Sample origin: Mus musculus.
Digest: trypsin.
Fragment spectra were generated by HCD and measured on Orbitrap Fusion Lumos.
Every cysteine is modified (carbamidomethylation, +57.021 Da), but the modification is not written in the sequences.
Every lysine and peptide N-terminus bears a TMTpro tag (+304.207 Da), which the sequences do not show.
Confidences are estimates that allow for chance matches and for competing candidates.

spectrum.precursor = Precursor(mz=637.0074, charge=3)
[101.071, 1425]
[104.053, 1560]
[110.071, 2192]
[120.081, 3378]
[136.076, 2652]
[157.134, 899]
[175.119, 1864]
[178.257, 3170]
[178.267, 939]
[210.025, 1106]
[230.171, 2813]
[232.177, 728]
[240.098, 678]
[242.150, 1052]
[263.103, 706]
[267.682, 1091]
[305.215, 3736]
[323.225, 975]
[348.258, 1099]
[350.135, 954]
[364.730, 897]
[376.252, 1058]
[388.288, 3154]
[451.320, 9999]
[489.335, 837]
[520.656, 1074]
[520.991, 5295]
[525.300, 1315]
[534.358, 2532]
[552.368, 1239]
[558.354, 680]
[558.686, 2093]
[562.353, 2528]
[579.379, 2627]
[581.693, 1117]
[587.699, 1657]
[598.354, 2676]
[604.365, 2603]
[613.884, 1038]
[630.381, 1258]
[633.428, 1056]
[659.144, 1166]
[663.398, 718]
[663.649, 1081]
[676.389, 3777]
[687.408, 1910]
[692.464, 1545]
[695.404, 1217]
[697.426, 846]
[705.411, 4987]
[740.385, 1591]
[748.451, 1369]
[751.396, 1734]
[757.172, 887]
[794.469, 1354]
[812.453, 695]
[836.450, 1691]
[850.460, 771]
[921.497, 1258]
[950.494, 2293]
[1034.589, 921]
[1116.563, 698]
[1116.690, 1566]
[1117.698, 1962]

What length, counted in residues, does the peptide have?
A total of 11 residues.

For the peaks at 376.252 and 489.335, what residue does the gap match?
It works out to 113.083, which fits leucine or isoleucine (L/I) (residue mass 113.084).

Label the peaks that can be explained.
451.320 = y1 +K, 598.354 = y2 +M[Oxidation], 697.426 = y3 +V, 812.453 = y4 +D, 376.252 = b1 +A, 489.335 = b2 +L, 604.365 = b3 +D, 705.411 = b4 +T, 836.450 = b5 +M, 950.494 = b6 +N, 534.358 = y2-CH4SO, 633.428 = y3-CH4SO, 748.451 = y4-CH4SO, 348.258 = a1, 104.053 = M immonium, 120.081 = F immonium, 305.215 = whole tag

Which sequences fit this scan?
ALDTMNFDVM[Oxidation]K - 0.99
Probable co-eluting peptide: GYPEVALHFVKDEK, charge 4, m/z 636.87; its peaks: 525.300 = b2, 751.396 = b4, 850.460 = b5, 921.497 = b6, 1034.589 = b7